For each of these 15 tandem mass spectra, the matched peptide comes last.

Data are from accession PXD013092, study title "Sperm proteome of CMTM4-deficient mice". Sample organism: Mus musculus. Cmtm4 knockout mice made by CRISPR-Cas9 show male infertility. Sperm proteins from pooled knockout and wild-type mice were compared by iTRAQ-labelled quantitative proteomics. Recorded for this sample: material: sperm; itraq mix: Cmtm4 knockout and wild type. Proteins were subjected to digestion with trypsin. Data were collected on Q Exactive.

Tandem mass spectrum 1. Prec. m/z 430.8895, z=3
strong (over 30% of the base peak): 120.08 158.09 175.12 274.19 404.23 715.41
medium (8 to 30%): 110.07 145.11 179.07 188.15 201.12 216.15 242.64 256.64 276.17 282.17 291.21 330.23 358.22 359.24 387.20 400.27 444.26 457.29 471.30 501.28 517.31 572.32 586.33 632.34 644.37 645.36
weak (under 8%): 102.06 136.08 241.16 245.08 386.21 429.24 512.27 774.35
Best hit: [iTRAQ4plex]-HFTEDIQTR
P(correct): 99%
Molecular formula: C53[13C]3H87N16[15N]O18
Error: -1.5 ppm
Peak assignments:
102.06  Imm-E
110.07  Imm-H
120.08  Imm-F
145.11  intact tag
158.09  y1-17
175.12  y1
245.08  int(ED)
256.64  b3-18(2+)
276.17  y2
282.17  b1
386.21  y3-18
387.20  y3-17
404.23  y3
429.24  b2
512.27  b3-18
517.31  y4
632.34  y5
774.35  b5

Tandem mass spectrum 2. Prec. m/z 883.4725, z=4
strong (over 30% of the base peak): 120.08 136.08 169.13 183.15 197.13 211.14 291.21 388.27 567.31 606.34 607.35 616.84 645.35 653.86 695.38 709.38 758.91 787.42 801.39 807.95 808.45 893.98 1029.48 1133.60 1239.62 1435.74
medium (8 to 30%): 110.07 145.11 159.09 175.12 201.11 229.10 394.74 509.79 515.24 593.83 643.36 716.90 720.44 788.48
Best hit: [iTRAQ4plex]-K[iTRAQ4plex]YAHMVDVGQVGVNVPIPVPLPMFSFTGSR
P(correct): 90%
Molecular formula: C157[13C]6H256N40[15N]2O41S2
Error: -6.0 ppm
Peak assignments:
110.07  Imm-H
120.08  Imm-F
136.08  Imm-Y
145.11  intact tag
169.13  int(VP-28)
175.12  y1
183.15  int(PI-28)
197.13  int(VP)
201.11  int(PM-28)
211.14  int(PI)
229.10  int(PM)
394.74  b4(2+)
509.79  b6(2+)
515.24  y9(2+)
567.31  b7(2+)
616.84  b8(2+)
645.35  b9(2+)
709.38  b10(2+)
758.91  b11(2+)
787.42  b12(2+)
801.39  y7
893.98  b14(2+)
1029.48  y9
1133.60  b7
1239.62  y11
1435.74  y13

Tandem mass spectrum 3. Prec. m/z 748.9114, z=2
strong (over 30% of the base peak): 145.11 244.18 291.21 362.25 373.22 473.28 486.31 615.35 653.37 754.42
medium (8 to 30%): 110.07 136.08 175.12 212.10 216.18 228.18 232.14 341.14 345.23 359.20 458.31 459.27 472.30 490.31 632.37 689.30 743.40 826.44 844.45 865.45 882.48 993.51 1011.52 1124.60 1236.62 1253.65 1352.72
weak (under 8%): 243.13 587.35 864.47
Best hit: [iTRAQ4plex]-VELEQTYQAK[iTRAQ4plex]
P(correct): 99%
Molecular formula: C61[13C]6H109N15[15N]2O21
Error: -2.9 ppm
Peak assignments:
136.08  Imm-Y
145.11  intact tag
216.18  a1
243.13  int(EL)
244.18  b1
291.21  y1
345.23  a2
362.25  y2
373.22  b2
458.31  a3
472.30  y3-18
473.28  y3-17
486.31  b3
490.31  y3
587.35  a4
615.35  b4
653.37  y4
743.40  b5
754.42  y5
826.44  b6-18
844.45  b6
864.47  y6-18
865.45  y6-17
882.48  y6
993.51  y7-18
1011.52  y7
1124.60  y8
1236.62  y9-17
1253.65  y9

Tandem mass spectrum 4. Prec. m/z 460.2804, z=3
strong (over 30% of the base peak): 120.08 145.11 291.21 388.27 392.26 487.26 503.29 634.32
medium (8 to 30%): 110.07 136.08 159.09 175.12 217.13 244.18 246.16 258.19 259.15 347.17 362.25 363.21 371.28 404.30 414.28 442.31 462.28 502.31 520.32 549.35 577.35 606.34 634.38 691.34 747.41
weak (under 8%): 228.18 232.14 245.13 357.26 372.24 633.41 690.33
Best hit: [iTRAQ4plex]-VIGYGLPFPK[iTRAQ4plex]
P(correct): 99%
Molecular formula: C63[13C]6H107N13[15N]2O14
Error: -5.1 ppm
Peak assignments:
120.08  Imm-F
136.08  Imm-Y
145.11  intact tag
244.18  b1
291.21  y1
357.26  b2
388.27  y2
414.28  b3
549.35  a4
577.35  b4

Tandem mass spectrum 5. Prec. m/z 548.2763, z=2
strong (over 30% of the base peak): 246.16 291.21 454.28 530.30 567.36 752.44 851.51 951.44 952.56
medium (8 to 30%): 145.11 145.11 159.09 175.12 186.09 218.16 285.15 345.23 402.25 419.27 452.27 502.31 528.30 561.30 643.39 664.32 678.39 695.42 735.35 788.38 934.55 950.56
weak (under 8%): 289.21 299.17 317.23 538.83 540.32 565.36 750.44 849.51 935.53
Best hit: [iTRAQ4plex]-YGNANAWR
P(correct): 90%
Molecular formula: C46[13C]3H70N15[15N]O13
Error: +0.1 ppm
Peak assignments:
145.11  intact tag
159.09  Imm-W
175.12  y1
664.32  b5
735.35  b6
788.38  y7

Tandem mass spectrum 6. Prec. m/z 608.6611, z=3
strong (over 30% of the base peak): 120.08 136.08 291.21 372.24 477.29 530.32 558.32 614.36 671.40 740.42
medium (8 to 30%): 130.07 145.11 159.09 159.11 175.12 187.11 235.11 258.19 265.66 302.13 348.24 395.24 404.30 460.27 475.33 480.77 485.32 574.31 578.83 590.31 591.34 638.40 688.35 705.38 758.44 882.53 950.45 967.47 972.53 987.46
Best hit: [iTRAQ4plex]-LNWLSVDFNNWK[iTRAQ4plex]
P(correct): 99%
Molecular formula: C81[13C]6H126N20[15N]2O21
Error: +0.3 ppm
Peak assignments:
120.08  Imm-F
145.11  intact tag
159.09  Imm-W
159.11  int(SV-28)
187.11  int(SV)
258.19  b1
291.21  y1
302.13  int(SVD)
372.24  b2
460.27  y2-17
477.29  y2
530.32  a3
558.32  b3
574.31  y3-17
591.34  y3
671.40  b4
688.35  y4-17
705.38  y4
740.42  b5-18
758.44  b5
950.45  y6-17
967.47  y6
972.53  b7

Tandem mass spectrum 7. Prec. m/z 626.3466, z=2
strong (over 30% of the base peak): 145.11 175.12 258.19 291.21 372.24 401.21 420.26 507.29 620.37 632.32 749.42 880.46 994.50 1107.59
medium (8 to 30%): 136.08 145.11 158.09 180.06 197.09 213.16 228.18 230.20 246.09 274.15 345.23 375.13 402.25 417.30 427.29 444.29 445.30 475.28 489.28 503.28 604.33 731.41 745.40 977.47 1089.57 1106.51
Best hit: [iTRAQ4plex]-LNMELSEK[iTRAQ4plex]
P(correct): 99%
Molecular formula: C48[13C]6H94N12[15N]2O17S
Error: +0.2 ppm
Peak assignments:
145.11  intact tag
230.20  a1
246.09  int(NM)
258.19  b1
291.21  y1
372.24  b2
375.13  int(NME)
402.25  y2-18
420.26  y2
475.28  a3
489.28  y3-18
503.28  b3
507.29  y3
604.33  a4
620.37  y4
632.32  b4
731.41  y5-18
745.40  b5
749.42  y5
880.46  y6
977.47  y7-17
994.50  y7

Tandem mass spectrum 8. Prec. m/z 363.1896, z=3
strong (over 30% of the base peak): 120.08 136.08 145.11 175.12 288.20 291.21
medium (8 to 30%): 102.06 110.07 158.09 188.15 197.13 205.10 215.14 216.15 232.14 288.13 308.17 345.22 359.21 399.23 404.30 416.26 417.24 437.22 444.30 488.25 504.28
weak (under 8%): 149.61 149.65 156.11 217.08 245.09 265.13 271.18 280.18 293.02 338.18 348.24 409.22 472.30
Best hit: [iTRAQ4plex]-YEFSEIR
P(correct): 99%
Molecular formula: C47[13C]3H74N11[15N]O15
Error: +0.2 ppm
Peak assignments:
102.06  Imm-E
120.08  Imm-F
136.08  Imm-Y
145.11  intact tag
158.09  y1-17
175.12  y1
217.08  int(SE)
271.18  y2-17
280.18  a1
288.20  y2
308.17  b1
399.23  y3-18
409.22  a2
417.24  y3
437.22  b2
504.28  y4

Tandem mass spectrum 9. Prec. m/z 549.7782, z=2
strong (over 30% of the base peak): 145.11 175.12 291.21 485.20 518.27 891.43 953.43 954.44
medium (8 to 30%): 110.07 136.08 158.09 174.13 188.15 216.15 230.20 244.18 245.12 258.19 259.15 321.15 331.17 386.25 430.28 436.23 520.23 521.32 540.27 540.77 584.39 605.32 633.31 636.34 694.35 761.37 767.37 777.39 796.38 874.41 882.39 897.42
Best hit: [iTRAQ4plex]-GTC[Carbamidomethyl]GIQYR
P(correct): 99%
Molecular formula: C43[13C]3H75N14[15N]O14S
Error: +0.8 ppm
Peak assignments:
136.08  Imm-Y
145.11  intact tag
158.09  y1-17
174.13  a1
175.12  y1
321.15  y2-17
520.23  b4
540.77  p-18(2+)
605.32  a5
633.31  b5
636.34  y5
761.37  b6
796.38  y6
897.42  y7

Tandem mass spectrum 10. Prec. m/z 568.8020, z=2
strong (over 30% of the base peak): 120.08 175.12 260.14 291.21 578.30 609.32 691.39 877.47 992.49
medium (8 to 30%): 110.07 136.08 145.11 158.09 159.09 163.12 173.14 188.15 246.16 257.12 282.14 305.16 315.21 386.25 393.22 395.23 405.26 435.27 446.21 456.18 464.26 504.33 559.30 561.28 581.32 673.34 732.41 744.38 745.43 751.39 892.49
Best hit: [iTRAQ4plex]-DWINAAFR
P(correct): 99%
Molecular formula: C50[13C]3H77N14[15N]O13
Error: -0.2 ppm
Peak assignments:
120.08  Imm-F
145.11  intact tag
158.09  y1-17
159.09  Imm-W
175.12  y1
257.12  int(NAA)
260.14  b1
305.16  y2-17
393.22  y3
446.21  b2
464.26  y4
559.30  b3
561.28  y5-17
578.30  y5
673.34  b4
691.39  y6
744.38  b5
877.47  y7

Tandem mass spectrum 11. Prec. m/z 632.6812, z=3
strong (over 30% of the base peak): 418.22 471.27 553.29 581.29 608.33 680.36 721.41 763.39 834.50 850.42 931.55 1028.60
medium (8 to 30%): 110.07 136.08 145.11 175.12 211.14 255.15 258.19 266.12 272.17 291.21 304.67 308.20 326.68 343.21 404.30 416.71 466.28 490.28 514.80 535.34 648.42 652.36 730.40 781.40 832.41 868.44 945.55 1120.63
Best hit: [iTRAQ4plex]-LC[Carbamidomethyl]YVTSPPLIHQAPR
P(correct): 99%
Molecular formula: C83[13C]3H138N23[15N]O22S
Error: +0.4 ppm
Peak assignments:
110.07  Imm-H
136.08  Imm-Y
145.11  intact tag
175.12  y1
211.14  int(PL)
255.15  y2-17
258.19  b1
266.12  int(HQ)
272.17  y2
304.67  y5(2+)
308.20  int(PPL)
343.21  y3
418.22  b2
466.28  y8(2+)
471.27  y4
514.80  y9(2+)
553.29  a3
581.29  b3
608.33  y5
652.36  a4
680.36  b4
721.41  y6
763.39  b5-18
781.40  b5
834.50  y7
850.42  b6-18
868.44  b6
931.55  y8
1028.60  y9

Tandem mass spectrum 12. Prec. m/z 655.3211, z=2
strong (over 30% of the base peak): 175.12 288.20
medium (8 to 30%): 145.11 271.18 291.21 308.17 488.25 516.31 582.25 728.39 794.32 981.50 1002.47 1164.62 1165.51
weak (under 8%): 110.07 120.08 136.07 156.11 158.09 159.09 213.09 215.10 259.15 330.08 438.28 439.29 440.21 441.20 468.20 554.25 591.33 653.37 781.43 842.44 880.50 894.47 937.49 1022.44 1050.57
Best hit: [iTRAQ4plex]-YC[Carbamidomethyl]NPDLDLR
P(correct): 99%
Molecular formula: C53[13C]3H88N15[15N]O18S
Error: +1.7 ppm
Peak assignments:
136.07  Imm-Y
145.11  intact tag
158.09  y1-17
175.12  y1
213.09  int(PD)
271.18  y2-17
288.20  y2
308.17  b1
440.21  a2
441.20  int(PDLD)
468.20  b2
516.31  y4
554.25  a3
582.25  b3
728.39  y6
794.32  b5
842.44  y7
1002.47  y8
1022.44  b7

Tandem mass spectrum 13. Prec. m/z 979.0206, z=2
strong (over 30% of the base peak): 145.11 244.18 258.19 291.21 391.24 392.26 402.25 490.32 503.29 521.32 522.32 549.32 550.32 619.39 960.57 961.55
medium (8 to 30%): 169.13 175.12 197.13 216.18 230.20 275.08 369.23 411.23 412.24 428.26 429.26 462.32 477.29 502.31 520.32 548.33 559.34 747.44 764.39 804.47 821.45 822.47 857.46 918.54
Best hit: [iTRAQ4plex]-VFVC[Carbamidomethyl]GGVTTASDVQTK[iTRAQ4plex]
P(correct): 99%
Molecular formula: C79[13C]6H141N21[15N]2O27S
Error: +1.9 ppm
Peak assignments:
145.11  intact tag
216.18  a1
244.18  b1
275.08  int(C[Carbamidomethyl]GG)
291.21  y1
391.24  b2
392.26  y2
462.32  a3
490.32  b3
502.31  y3-18
503.29  y3-17
520.32  y3
619.39  y4
764.39  b6
821.45  y6

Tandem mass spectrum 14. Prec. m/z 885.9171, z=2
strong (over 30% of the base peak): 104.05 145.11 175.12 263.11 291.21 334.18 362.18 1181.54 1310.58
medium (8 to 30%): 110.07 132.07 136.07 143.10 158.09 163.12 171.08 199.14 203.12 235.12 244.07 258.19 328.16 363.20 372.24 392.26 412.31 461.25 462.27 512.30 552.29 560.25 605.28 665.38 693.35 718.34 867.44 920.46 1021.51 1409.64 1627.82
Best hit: [iTRAQ4plex]-INC[Carbamidomethyl]ADWSDIC[Carbamidomethyl]TK[iTRAQ4plex]
P(correct): 90%
Molecular formula: C69[13C]6H119N19[15N]2O24S2
Error: -7.0 ppm
Peak assignments:
145.11  intact tag
258.19  b1
291.21  y1
372.24  b2
392.26  y2
552.29  y3
665.38  y4
718.34  b5
867.44  y6

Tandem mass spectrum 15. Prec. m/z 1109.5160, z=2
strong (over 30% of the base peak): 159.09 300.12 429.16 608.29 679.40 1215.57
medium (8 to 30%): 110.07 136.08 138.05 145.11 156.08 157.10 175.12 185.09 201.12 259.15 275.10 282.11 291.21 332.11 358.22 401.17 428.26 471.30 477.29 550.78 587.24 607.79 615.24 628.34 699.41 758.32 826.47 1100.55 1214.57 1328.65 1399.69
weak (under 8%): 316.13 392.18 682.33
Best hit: [iTRAQ4plex]-K[iTRAQ4plex]FDFC[Carbamidomethyl]NDIAVPSDEWS
P(correct): 90%
Molecular formula: C94[13C]6H144N22[15N]2O31S
Error: -5.3 ppm
Peak assignments:
145.11  intact tag
159.09  Imm-W
282.11  int(PSD-18)
300.12  int(PSD)
332.11  int(SDE)
429.16  int(PSDE)
615.24  int(PSDEW)
679.40  b3
826.47  b4
1100.55  b6
1215.57  b7
1328.65  b8
1399.69  b9